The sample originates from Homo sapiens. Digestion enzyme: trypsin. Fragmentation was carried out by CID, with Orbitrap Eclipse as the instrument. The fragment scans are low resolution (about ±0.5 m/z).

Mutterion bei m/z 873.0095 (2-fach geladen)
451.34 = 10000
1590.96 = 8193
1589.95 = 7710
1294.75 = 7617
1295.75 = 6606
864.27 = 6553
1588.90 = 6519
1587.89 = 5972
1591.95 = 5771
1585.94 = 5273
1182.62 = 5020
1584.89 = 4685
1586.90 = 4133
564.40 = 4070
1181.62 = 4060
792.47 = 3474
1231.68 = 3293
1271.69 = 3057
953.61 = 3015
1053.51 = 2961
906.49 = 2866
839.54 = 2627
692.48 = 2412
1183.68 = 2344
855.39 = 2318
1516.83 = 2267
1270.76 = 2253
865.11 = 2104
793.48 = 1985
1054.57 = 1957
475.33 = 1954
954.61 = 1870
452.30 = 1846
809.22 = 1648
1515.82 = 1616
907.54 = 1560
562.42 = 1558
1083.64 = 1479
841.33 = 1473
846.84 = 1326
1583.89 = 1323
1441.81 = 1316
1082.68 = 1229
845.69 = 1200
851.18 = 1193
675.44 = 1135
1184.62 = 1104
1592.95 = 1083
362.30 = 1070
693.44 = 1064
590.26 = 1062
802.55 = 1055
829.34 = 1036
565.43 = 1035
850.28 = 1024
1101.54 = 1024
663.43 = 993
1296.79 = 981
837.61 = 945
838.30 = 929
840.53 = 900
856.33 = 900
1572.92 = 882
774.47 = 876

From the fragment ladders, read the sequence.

The precursor ion (m/z 873.0095, charge 2+) has a neutral mass of 1744.004 Da.

Start at 19.018 (water plus a proton) and follow the y series from the C-terminus:
y1 451.34: +432.32 = K(+304.21)
y2 564.40: +113.06 = L/I
y3 692.48: +128.08 = Q
y4 839.54: +147.06 = F
y5 953.61: +114.07 = N
y6 1082.68: +129.07 = E
y7 1183.68: +101.00 = T
y8 1270.76: +87.08 = S
Last y ion to whole peptide (MH+): 474.25 = a mass that would fit A + V, or G + L/I, after taking off the terminal +304.21

b ions, from the N-terminus, starting at a proton (1.007):
b1 362.30: +361.29 = G with the terminal +304.21
b2 475.33: +113.03 = L/I
b3 562.42: +87.09 = S
b4 663.43: +101.01 = T
b5 792.47: +129.04 = E
b6 906.49: +114.02 = N
b7 1053.51: +147.02 = F
b8 1181.62: +128.11 = Q
b9 1294.75: +113.13 = L/I
End of the b ladder to MH+ - H2O: 432.25 = K(+304.21)

With a calculated mass of 1744.002 Da, [TMTpro]-GLSTENFQIK[TMTpro] is the matched peptide. These steps cannot tell L from I.

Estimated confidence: almost certain
Explained peaks: 362.30 [b_1]; 451.34 [y_1]; 452.30 [y_1 isotope]; 475.33 [b_2]; 562.42 [b_3]; 564.40 [y_2]; 565.43 [y_2 isotope]; 663.43 [b_4]; 675.44 [y_3-NH3]; 692.48 [y_3]; 693.44 [y_3 isotope]; 774.47 [b_5-H2O]; 792.47 [b_5]; 793.48 [b_5 isotope]; 839.54 [y_4]; 840.53 [y_4 isotope]; 864.27 [precursor-H2O++]; 906.49 [b_6]; 907.54 [b_6 isotope]; 953.61 [y_5]; 954.61 [y_5 isotope]; 1053.51 [b_7]; 1054.57 [b_7 isotope]; 1082.68 [y_6]; 1181.62 [b_8]; 1183.68 [y_7]; 1184.62 [y_7 isotope]; 1270.76 [y_8]; 1294.75 [b_9]; 1295.75 [b_9 isotope]